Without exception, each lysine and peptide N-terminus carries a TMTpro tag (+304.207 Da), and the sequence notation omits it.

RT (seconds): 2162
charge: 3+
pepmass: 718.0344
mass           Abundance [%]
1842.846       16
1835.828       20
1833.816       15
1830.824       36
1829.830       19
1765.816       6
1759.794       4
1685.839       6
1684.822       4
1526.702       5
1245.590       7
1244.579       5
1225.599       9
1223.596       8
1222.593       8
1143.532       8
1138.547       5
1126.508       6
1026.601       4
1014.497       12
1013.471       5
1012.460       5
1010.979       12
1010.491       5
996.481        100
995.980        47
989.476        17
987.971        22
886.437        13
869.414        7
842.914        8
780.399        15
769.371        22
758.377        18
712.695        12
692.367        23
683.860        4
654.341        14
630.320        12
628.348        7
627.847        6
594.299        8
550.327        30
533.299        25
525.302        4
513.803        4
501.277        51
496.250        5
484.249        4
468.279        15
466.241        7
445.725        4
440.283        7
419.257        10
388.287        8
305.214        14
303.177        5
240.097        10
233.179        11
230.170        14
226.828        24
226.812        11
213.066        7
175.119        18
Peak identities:
175.119	y1
303.177	y2
305.214	cleaved tag
440.283	a1
466.241	y3
468.279	b1
513.803	y5^2
525.302	b2
594.299	y4
627.847	y7^2
628.348	y7^2+i
654.341	b3
683.860	y8-NH3^2
692.367	y8^2
769.371	b4
842.914	y11^2
1012.460	b6
1013.471	b6+i
1026.601	y5
1684.822	y11
1685.839	y11+i
Shortlist:
  YGEDENNKQYQR | 99%
Mods: only the fixed ones
Formula: C80[13C]14H144N22[15N]4O31
Calculated monoisotopic mass: 2151.0842 Da
Backbone bonds with an ion: 11 of 11
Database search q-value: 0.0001
Observed mass: 2151.081 Da
Order taken from the database: none

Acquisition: Digested with trypsin. The peptides were measured on Orbitrap Fusion Lumos.